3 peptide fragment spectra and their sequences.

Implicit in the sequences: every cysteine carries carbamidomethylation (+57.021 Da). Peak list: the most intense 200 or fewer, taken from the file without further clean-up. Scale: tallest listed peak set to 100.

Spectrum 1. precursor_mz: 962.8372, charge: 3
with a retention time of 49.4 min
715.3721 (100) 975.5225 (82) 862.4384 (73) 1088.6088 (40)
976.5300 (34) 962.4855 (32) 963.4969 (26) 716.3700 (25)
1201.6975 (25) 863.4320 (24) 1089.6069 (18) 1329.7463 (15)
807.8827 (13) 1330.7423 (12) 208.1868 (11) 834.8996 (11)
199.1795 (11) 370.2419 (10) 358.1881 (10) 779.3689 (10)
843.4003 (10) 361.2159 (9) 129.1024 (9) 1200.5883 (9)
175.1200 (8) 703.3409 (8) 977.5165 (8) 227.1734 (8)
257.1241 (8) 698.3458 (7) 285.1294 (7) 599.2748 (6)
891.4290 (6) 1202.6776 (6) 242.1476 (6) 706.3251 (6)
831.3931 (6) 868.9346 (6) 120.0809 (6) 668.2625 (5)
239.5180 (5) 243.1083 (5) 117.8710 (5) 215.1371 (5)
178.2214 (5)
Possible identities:
- KQIEGM[Oxidation]QQQLDNQGALILFPAGEVSR | almost certain
Annotated peaks:
715.3721  y7
975.5225  y9
862.4384  y8
1088.6088  y10
976.5300  y9 13C
716.3700  y7 13C
1201.6975  y11
1089.6069  y10 13C
1329.7463  y13
807.8827  b14++
1330.7423  y13 13C
834.8996  b15-NH3++
199.1795  int LI-CO
370.2419  b3
358.1881  y7++
779.3689  b13++
843.4003  b15++
361.2159  y3
1200.5883  b10
175.1200  y1
703.3409  b6
227.1734  int LI
257.1241  int QQ
698.3458  y7-NH3
891.4290  b16-NH3++
242.1476  int QI
706.3251  b12-H2O++
831.3931  b7
120.0809  b2-H2O++
243.1083  int NQ

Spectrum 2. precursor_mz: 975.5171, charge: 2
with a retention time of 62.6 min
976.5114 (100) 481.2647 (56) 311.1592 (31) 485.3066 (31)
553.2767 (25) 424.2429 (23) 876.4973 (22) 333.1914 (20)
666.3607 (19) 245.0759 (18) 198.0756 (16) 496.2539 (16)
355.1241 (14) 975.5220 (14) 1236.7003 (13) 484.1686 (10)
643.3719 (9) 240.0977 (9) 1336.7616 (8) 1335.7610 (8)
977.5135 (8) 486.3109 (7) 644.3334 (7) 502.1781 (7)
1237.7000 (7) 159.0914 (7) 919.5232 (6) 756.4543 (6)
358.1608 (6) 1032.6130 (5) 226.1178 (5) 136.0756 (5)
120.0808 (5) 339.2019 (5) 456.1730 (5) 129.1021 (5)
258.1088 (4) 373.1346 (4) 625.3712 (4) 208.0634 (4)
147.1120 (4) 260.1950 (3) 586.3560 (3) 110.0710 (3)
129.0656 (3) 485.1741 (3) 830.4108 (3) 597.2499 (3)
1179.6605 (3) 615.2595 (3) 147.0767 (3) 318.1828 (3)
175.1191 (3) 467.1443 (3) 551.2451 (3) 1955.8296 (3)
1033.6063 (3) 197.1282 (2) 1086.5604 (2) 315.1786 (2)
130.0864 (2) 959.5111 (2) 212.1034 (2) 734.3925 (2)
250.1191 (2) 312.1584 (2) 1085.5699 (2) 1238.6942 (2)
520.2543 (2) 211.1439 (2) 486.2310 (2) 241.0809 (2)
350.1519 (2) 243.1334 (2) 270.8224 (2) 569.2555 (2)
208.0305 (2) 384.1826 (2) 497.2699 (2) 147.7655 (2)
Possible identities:
- EQDEIVGFLYLGTPQLK | almost certain
Annotated peaks:
485.3066  y4
355.1241  b3-H2O
1236.7003  y11
484.1686  b4-H2O
643.3719  y6
240.0977  b2-H2O
1336.7616  y12 13C
1335.7610  y12
486.3109  y4 13C
502.1781  b4
1237.7000  y11 13C
919.5232  y8
756.4543  y7
358.1608  int DEI
1032.6130  y9
136.0756  imm. Y
120.0808  imm. F
339.2019  int PQL
129.1021  y1-H2O
258.1088  b2
373.1346  b3
625.3712  y6-H2O
147.1120  y1
260.1950  y2
586.3560  y5
485.1741  b4-H2O 13C
597.2499  b5-H2O
1179.6605  y10
615.2595  b5
318.1828  int GFL
130.0864  y1-NH3
1238.6942  y11 13C2
241.0809  b2-NH3

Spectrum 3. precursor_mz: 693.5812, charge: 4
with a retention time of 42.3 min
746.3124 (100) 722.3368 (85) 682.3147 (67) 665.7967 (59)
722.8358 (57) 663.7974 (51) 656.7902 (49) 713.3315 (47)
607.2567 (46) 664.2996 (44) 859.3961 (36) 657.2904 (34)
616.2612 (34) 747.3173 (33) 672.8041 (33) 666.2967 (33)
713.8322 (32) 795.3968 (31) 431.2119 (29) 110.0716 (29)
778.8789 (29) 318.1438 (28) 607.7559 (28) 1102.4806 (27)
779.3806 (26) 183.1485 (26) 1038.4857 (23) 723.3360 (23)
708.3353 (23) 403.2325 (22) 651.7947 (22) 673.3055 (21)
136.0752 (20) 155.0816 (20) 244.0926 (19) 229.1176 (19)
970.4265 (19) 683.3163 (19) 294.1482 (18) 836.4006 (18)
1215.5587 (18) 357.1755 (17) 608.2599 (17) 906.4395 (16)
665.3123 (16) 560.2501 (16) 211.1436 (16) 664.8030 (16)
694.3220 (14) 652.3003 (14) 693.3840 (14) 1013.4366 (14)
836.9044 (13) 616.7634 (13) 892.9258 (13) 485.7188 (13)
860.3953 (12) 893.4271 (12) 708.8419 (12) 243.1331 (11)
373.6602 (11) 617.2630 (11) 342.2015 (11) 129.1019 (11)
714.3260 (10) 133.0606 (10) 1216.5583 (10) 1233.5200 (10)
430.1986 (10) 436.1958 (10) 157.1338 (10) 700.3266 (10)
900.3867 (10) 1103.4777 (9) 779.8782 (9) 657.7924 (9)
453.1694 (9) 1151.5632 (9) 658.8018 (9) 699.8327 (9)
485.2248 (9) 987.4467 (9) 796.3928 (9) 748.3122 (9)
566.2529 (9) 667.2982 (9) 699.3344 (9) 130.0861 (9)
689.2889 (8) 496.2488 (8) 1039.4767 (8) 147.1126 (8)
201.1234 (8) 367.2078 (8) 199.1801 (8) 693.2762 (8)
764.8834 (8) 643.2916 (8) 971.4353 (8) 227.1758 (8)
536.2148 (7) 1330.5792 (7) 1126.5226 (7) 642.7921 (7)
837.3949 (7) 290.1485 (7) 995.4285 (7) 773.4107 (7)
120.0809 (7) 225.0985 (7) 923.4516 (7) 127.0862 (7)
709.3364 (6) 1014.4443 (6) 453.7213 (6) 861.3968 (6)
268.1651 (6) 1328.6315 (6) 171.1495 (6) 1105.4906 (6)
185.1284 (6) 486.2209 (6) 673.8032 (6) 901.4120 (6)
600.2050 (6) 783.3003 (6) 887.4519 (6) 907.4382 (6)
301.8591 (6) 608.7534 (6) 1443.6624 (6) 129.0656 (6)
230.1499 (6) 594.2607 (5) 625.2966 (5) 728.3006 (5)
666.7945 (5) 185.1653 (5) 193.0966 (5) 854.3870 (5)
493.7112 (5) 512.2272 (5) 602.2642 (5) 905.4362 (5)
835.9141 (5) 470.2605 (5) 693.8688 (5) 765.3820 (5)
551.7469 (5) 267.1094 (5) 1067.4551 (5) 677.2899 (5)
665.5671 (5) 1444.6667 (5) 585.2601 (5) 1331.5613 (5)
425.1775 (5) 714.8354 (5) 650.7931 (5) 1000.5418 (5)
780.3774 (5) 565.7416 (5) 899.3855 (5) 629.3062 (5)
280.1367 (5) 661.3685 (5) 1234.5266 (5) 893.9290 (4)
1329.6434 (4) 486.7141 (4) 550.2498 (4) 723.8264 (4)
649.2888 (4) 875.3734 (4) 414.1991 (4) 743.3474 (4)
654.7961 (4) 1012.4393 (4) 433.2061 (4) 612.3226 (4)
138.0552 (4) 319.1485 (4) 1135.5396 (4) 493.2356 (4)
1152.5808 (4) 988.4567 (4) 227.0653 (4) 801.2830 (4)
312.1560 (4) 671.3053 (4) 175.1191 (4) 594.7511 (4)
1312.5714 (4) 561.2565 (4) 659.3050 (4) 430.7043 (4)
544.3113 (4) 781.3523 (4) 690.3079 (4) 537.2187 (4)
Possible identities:
- LPGYLGNCHSSGTVILDQLGEEHM[Oxidation]K | almost certain
Annotated peaks:
746.3124  y6
722.3368  b14++
682.3147  y6-CH4SO
722.8358  b14++ 13C
663.7974  b13-H2O++
713.3315  b14-H2O++
664.2996  b13-H2O++ 13C
859.3961  y7
747.3173  y6 13C
672.8041  b13++
713.8322  b14-H2O++ 13C
795.3968  y7-CH4SO
431.2119  y3
110.0716  imm. H
778.8789  b15++
318.1438  int PGY
1102.4806  y9
779.3806  b15++ 13C
183.1485  a2
1038.4857  y9-CH4SO
723.3360  b14++ 13C2
673.3055  b13++ 13C
136.0752  imm. Y
155.0816  int PG
244.0926  int DQ
229.1176  int LD
970.4265  y8-NH3
683.3163  y6-CH4SO 13C
294.1482  y2
1215.5587  y10
357.1755  int LDQ
665.3123  y24++++
560.2501  y4
211.1436  b2
664.8030  b13-H2O++ 13C2
892.9258  b17++
485.7188  y8-NH3++
860.3953  y7 13C
893.4271  b17++ 13C
373.6602  y6++
342.2015  int ILD
129.1019  y1-H2O
1216.5583  y10 13C
430.1986  y7++
1103.4777  y9 13C
779.8782  b15++ 13C2
453.1694  int GEEH
1151.5632  y10-CH4SO
485.2248  y8-H2O++
987.4467  y8
130.0861  y1-NH3
689.2889  y5
496.2488  y4-CH4SO
147.1126  y1
201.1234  int TV
367.2078  y3-CH4SO
199.1801  int IL-CO
764.8834  y13++
971.4353  y8-NH3 13C
227.1758  int IL
995.4285  b9-NH3
225.0985  int HS
923.4516  y8-CH4SO
127.0862  int PG-CO
861.3968  y7 13C2
268.1651  b3
1328.6315  y11
1105.4906  y20-H2O++
486.2209  y8-NH3++ 13C
673.8032  b13++ 13C2
1443.6624  b14
230.1499  y2-CH4SO
625.2966  y5-CH4SO
728.3006  y6-H2O
854.3870  y23+++
470.2605  int ILDQ
765.3820  y13++ 13C
551.7469  y9++
267.1094  int EH
665.5671  y24++++ 13C
1444.6667  b14 13C
585.2601  b11-NH3++
780.3774  b15++ 13C3
893.9290  b17++ 13C2
1329.6434  y11 13C
550.2498  b10++
414.1991  int DQLG
743.3474  y20+++
319.1485  int PGY 13C
988.4567  y8 13C
561.2565  y4 13C
430.7043  y7++ 13C
544.3113  b5

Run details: Proteolysis: trypsin. Which instrument and fragmentation? Q Exactive and HCD.